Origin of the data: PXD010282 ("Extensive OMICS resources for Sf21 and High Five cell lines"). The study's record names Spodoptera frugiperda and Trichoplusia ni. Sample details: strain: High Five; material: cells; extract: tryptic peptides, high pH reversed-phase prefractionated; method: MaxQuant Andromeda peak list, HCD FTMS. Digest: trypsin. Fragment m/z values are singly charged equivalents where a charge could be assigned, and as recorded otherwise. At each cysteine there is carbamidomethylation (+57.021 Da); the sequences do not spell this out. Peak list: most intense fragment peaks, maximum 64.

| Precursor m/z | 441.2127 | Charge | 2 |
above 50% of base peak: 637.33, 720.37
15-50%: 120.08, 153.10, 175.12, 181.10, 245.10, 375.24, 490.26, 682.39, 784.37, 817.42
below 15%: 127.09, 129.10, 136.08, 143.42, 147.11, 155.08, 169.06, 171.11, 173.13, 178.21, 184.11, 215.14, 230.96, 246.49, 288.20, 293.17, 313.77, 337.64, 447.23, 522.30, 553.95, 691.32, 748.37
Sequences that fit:
- PM(ox)FDSLR - high, 99%
Calculated monoisotopic mass: 880.4113 Da
Precursor error: -0.5 ppm
Share of listed intensity explained: 66%
Backbone bonds with an ion: 6 of 6
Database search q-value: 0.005
Source protein: Mitochondrial intermediate peptidase (LOC113502054, A0A7E5WEV8)
Protein positions: 38-44
Marked peaks:
120.08 → Imm-F
175.12 → y1
181.10 → b2-CH4SO
245.10 → b2
288.20 → y2
375.24 → y3
490.26 → y4
637.33 → y5
720.37 → y6-CH4SO
784.37 → y6